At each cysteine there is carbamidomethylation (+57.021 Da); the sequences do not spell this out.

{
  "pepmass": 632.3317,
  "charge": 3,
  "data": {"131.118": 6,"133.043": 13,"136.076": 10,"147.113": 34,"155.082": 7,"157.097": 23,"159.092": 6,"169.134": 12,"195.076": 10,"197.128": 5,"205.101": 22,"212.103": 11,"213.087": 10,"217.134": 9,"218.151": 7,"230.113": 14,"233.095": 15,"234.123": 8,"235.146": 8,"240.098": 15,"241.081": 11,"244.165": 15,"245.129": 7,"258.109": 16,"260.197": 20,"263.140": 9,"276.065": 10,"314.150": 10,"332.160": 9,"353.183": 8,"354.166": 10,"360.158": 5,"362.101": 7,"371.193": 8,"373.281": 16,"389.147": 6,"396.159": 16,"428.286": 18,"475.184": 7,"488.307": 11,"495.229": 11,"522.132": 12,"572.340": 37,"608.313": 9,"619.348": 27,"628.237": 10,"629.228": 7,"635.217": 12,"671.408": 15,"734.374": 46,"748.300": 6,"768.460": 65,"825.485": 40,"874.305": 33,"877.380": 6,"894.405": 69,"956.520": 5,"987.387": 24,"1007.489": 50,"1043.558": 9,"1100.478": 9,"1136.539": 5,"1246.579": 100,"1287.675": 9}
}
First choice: TMYVLPFSMGPVGSPIAK
Confidence: 0.99
Elemental formula: C88H139N19O23S2 | Calculated mass: 1893.9733 Da | Mass error: +0.0 ppm | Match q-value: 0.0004 | From protein: phosphoenolpyruvate carboxykinase (GTP) (NEMVEDRAFT_v1g103590, A7S418) | Protein positions: 135-152 | Measured neutral mass: 1893.973 Da
Peak identities:
m/z 136.076: immonium Y
m/z 147.113: y1
m/z 205.101: a2
m/z 218.151: y2
m/z 233.095: b2
m/z 314.150: internal-PFS-H2O
m/z 332.160: internal-PFS
m/z 396.159: b3
m/z 428.286: y4
m/z 495.229: b4
m/z 572.340: y6
m/z 608.313: b5
m/z 671.408: y7
m/z 768.460: y8
m/z 825.485: y9
m/z 956.520: y10
m/z 1043.558: y11
m/z 1287.675: y13

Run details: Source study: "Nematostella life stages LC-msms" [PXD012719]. Sample species: Nematostella vectensis. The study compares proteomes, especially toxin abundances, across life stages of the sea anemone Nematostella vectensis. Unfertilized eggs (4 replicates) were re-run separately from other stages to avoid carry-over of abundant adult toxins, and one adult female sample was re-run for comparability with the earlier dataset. The digest was prepared with trypsin. Spectrometer: Q Exactive. Multiply charged fragments may be listed at their singly charged m/z, since the data were charge-deconvoluted.